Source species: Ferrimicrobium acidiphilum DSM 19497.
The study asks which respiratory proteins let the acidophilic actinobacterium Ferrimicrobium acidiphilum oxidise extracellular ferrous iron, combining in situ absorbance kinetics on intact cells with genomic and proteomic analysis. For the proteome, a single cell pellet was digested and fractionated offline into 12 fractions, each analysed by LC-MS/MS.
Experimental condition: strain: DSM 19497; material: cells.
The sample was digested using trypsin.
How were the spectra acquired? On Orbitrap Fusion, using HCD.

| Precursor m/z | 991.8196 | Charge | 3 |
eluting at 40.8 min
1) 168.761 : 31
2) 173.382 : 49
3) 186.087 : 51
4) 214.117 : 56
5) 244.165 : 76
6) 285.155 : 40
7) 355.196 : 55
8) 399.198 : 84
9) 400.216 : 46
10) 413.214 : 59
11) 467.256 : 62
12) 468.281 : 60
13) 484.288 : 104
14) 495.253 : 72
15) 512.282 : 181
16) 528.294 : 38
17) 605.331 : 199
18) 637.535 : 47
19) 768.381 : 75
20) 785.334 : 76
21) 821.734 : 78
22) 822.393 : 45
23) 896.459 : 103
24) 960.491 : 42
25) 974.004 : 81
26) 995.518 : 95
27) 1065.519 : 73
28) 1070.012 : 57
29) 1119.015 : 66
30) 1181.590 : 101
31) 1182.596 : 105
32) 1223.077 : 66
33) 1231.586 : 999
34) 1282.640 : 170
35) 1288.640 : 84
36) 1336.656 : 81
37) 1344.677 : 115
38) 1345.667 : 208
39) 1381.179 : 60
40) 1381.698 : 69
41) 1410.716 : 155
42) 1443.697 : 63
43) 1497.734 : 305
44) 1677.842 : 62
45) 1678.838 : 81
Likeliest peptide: VNANIPQVC(+57.02)YHPMLGTIGTC(+57.02)DLC(+57.02)LVK
Confidence in the match: 0.90
Close rivals: none
Molecular formula: C128H209N35O38S4
Precursor mass error: -0.4 ppm
From protein: Putative formate dehydrogenase (FEAC_13830, A0A0D8FUU6)
Location: 29-54
Organism: Ferrimicrobium acidiphilum
Measured neutral mass: 2972.437 Da
Annotation:
214.117	b_2
285.155	b_3
399.198	b_4
413.214	internal NANI
484.288	a_5
495.253	b_5-NH3
512.282	b_5
785.334	internal PQVC(+57.02)YH
1223.077	y_21-NH3^2+
1231.586	y_21^2+
1336.656	y_12
1677.842	y_15
1678.838	y_15 13C
Probable co-eluting peptide: GLTTLSGATWVQYPYTPK [z=2] - y_2 244.165, y_5 605.331, y_8 995.518, y_9 1181.590, y_10 1282.640, y_13 1497.734